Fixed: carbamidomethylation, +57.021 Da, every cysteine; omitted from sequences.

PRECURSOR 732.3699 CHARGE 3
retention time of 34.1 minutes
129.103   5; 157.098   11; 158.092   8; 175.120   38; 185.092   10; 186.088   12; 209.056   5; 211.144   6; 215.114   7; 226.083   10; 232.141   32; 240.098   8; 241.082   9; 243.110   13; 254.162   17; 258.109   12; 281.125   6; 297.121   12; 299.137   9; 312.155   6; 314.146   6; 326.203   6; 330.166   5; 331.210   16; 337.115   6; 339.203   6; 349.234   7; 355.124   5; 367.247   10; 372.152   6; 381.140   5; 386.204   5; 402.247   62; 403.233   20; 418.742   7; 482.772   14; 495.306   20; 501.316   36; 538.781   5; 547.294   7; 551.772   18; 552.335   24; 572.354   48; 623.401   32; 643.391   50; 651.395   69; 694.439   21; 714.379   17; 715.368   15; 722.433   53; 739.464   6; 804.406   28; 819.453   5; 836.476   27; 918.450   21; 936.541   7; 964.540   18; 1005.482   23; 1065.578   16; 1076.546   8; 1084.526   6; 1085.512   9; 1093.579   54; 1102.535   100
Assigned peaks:
175.120  y(1)
232.141  y(2)
331.210  y(3)
402.247  y(4)
501.316  y(5)
572.354  y(6)
643.391  y(7)
918.450  y(9)
1005.482  y(10)
1102.535  y(11)
551.772  y(11)²⁺
254.162  b(2)
367.247  b(3)
495.306  b(4)
651.395  b(6)
326.203  b(6)²⁺
722.433  b(7)
836.476  b(8)
418.742  b(8)²⁺
964.540  b(9)
482.772  b(9)²⁺
1093.579  b(10)
547.294  b(10)²⁺
158.092  y(1)-NH3
215.114  y(2)-NH3
1084.526  y(11)-H2O
1085.512  y(11)-NH3
349.234  b(3)-H2O
819.453  b(8)-NH3
1076.546  b(10)-NH3
538.781  b(10)-NH3²⁺
623.401  a(6)
694.439  a(7)
936.541  a(9)
1065.578  a(10)
129.103  internal GV-CO
157.098  internal GV
185.092  internal PS
186.088  internal QG
211.144  internal PL
240.098  internal QE-H2O
243.110  internal NQ
258.109  internal QE
314.146  internal ANQ
339.203  internal PLQ
372.152  internal NQE
Interpretation: RPLQGVANQEPSN[Deamidated]CAAVAVGR
Conf.: 0.99
Modified residues: deamidation on N13 | Chemical formula: C90H151N31O31S | Monoisotopic mass: 2194.0913 Da | Precursor mass error: -1.6 ppm | Bonds covered: 17 of 20 | Species: Homo sapiens | Observed mass: 2194.088 Da

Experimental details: The sample was obtained from Homo sapiens. The peptides result from digestion with trypsin. Fragmentation used: HCD.